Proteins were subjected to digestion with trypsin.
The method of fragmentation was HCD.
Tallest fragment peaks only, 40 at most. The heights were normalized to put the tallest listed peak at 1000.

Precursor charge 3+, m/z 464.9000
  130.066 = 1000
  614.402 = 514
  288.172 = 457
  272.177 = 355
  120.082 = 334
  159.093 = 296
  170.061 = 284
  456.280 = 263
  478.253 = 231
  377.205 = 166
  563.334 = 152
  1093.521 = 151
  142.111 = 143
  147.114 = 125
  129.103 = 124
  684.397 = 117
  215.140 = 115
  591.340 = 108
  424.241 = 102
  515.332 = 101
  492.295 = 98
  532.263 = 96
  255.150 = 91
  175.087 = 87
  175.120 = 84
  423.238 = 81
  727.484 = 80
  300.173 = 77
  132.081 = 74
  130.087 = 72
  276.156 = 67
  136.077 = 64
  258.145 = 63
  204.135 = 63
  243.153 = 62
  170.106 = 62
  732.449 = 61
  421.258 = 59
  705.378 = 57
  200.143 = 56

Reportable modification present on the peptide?
No modification to report.

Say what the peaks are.
y(1) (147.114), y(2) (276.156), y(3) (377.205), y(4) (478.253), y(5) (591.340), y(6) (705.378), y(9) (1093.521), b(2) (300.173), y(1)-H2O (129.103), y(1)-NH3 (130.087), y(2)-H2O (258.145), a(2) (272.177), internal-LT (215.140), imm. W (159.093)

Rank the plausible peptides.
WISDWNLTTEK
Probability: 0.99
Not ruled out: -

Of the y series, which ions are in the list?
y1, y2, y3, y4, y5, y6 and y9.

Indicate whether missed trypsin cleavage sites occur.
Count: 0.

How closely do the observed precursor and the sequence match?
The computed m/z is 464.8980; the error is therefore +4.3 ppm.